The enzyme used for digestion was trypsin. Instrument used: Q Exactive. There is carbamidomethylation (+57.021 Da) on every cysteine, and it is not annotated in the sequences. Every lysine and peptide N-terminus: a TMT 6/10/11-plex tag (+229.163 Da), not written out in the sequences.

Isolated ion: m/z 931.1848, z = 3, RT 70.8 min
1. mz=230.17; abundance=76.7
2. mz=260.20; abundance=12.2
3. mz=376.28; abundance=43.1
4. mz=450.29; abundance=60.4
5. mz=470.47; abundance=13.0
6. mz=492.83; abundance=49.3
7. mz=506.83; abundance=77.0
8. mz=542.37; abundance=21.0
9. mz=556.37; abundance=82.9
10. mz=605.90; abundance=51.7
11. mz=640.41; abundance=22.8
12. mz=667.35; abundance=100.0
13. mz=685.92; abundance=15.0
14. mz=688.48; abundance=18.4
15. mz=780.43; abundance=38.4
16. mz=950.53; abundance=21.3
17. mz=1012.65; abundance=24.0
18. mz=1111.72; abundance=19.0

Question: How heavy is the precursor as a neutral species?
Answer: 2790.533 Da, from (m/z − 1.00728) × 3.

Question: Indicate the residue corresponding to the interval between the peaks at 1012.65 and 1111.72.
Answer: The residue matching the gap of 99.07 is valine (V), residue mass 99.07.

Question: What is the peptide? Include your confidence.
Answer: TKPNLVVCVDEQGLICMK [0.99]

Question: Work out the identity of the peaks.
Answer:
m/z 376.28: y1
m/z 667.35: y3
m/z 780.43: y4
m/z 950.53: y6
m/z 688.48: b2
m/z 450.29: b4++
m/z 1012.65: b5
m/z 506.83: b5++
m/z 1111.72: b6
m/z 556.37: b6++
m/z 605.90: b7++
m/z 685.92: b8++
m/z 230.17: intact tag

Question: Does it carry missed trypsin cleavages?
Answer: No missed cleavages.

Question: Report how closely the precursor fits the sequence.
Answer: Calculation gives m/z 931.1878, hence an error of -3.2 ppm.

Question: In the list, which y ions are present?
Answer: y1, y3, y4 and y6.